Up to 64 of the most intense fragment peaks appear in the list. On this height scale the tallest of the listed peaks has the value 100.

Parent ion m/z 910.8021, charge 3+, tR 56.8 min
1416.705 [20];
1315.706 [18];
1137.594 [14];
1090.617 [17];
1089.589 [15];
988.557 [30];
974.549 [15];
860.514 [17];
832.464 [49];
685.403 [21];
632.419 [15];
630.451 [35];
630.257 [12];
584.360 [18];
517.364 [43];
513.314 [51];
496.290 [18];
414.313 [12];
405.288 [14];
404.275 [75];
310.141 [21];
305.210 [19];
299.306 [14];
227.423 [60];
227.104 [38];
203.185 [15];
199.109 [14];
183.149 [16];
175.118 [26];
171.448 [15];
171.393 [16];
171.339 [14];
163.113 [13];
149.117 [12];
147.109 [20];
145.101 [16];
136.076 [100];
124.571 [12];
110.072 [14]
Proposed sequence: (+304.21)-VLLN(+0.98)DGGYYDPETGVFTAPLAGR 95%
Modified residues: an iTRAQ 8-plex tag on the N-terminus and deamidation on N4
Theoretical neutral mass: 2729.3855 Da
Precursor error: -0.4 ppm
Matched intensity: 64%
Cleavages seen: 14 of 22
Fragment matches:
| m/z | ion |
|---|---|
| 136.076 | Imm-Y |
| 175.118 | y1 |
| 199.109 | PE-CO internal |
| 227.104 | PE internal |
| 305.210 | whole tag |
| 404.275 | b1 |
| 496.290 | y5-NH3 |
| 513.314 | y5 |
| 517.364 | b2 |
| 584.360 | y6 |
| 630.451 | b3 |
| 685.403 | y7 |
| 832.464 | y8 |
| 860.514 | b5 |
| 974.549 | b7 |
| 988.557 | y10 |
| 1089.589 | y11 |
| 1137.594 | b8 |
| 1315.706 | y13 |

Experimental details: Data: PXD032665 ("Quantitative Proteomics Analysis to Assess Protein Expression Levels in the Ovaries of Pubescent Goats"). The sample material stems from Capra hircus. Sample conditions: strain: Anhui white goat; material: ovary; itraq mix: prepubertal and pubertal ovaries. Proteins were digested with trypsin. MS used: Q Exactive HF.